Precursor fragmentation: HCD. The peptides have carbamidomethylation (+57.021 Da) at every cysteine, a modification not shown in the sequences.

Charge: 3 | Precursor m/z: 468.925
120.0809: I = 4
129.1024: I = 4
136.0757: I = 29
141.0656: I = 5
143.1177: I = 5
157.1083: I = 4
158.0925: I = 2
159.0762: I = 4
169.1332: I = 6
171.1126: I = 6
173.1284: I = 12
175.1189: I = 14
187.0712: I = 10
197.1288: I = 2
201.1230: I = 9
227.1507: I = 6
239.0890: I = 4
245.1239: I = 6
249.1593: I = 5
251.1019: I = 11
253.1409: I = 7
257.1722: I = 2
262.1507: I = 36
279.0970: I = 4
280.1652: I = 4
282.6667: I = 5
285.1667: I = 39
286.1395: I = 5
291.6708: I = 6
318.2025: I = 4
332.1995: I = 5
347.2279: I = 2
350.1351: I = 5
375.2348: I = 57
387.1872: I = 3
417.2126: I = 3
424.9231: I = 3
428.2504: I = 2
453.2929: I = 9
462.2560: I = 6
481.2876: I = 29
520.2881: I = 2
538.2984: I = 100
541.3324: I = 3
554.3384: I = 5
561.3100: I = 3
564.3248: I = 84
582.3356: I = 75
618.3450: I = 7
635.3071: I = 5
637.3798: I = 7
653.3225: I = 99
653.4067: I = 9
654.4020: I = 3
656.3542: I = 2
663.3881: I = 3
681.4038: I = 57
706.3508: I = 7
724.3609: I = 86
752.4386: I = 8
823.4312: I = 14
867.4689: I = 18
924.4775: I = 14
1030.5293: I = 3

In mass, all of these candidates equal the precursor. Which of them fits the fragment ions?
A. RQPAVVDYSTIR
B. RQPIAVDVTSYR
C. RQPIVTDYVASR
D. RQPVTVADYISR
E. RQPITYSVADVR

(D)

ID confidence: 99%
Labelled peaks: y1 at 175.1189, y2 at 262.1507, y3 at 375.2348, y4 at 538.2984, y5 at 653.3225, y6 at 724.3609, y7 at 823.4312, y8 at 924.4775, b2 at 285.1667, b4 at 481.2876, b5 at 582.3356, b5^2+ at 291.6708, b6 at 681.4038, b7 at 752.4386, b8 at 867.4689, b9 at 1030.5293, y1-H2O at 157.1083, y1-NH3 at 158.0925, y2-NH3 at 245.1239, y4-H2O at 520.2881, y6-H2O at 706.3508, b5-H2O at 564.3248, b5-H2O^2+ at 282.6667, b6-H2O at 663.3881, b6-H2O^2+ at 332.1995, a2 at 257.1722, a4 at 453.2929, a5 at 554.3384, a6 at 653.4067, internal VA-CO at 143.1177, internal AD-CO at 159.0762, internal PV-CO at 169.1332, internal VA at 171.1126, internal VT-CO at 173.1284, internal AD at 187.0712, internal PV at 197.1288, internal VT at 201.1230, internal DY-CO at 251.1019, internal DY at 279.0970, internal VAD at 286.1395, internal ADY at 350.1351, internal TVAD at 387.1872, imm. Y at 136.0757